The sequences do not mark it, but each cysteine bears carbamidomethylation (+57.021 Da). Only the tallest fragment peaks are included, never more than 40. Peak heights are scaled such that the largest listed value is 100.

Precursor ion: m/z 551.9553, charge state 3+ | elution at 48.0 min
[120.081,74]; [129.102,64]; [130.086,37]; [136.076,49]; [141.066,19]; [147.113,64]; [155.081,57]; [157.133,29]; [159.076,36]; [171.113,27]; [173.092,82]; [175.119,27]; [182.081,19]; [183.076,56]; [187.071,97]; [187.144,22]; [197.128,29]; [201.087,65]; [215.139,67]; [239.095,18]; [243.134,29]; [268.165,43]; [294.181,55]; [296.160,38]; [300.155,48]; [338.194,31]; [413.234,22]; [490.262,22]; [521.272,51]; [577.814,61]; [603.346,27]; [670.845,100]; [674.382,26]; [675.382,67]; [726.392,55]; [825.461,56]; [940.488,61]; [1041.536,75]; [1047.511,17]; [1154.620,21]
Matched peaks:
ion	m/z
y1	147.113
y2	294.181
y5	726.392
y6	825.461
y6^2	413.234
y7	940.488
y8	1041.536
y8^2	521.272
y9	1154.620
y9^2	577.814
y11^2	670.845
b2	201.087
y1-H2O	129.102
y1-NH3	130.086
b2-H2O	183.076
b3-H2O	296.160
a2	173.092
int. GE-CO	159.076
int. IG	171.113
int. GE	187.071
int. LT-CO	187.144
int. LT-H2O	197.128
int. LT	215.139
int. EL	243.134
int. IGE	300.155
immonium F	120.081
Call: EAIGELTDVFREFK
Match confidence: 99%
Alternative assignments: none in contention
Formula: C75H116N18O24 | Monoisotopic mass: 1652.8410 Da | Error: +1.9 ppm | Bond coverage: 9 of 13 | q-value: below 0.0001

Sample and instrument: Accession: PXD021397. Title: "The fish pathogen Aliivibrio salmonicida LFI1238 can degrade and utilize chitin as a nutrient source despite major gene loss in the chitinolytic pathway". Sample source (organism): Aliivibrio salmonicida LFI1238. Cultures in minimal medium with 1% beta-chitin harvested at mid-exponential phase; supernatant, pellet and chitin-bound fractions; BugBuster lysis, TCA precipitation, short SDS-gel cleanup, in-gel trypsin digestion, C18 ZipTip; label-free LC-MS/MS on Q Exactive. enzyme=trypsin. Run on Q Exactive, fragmented with HCD.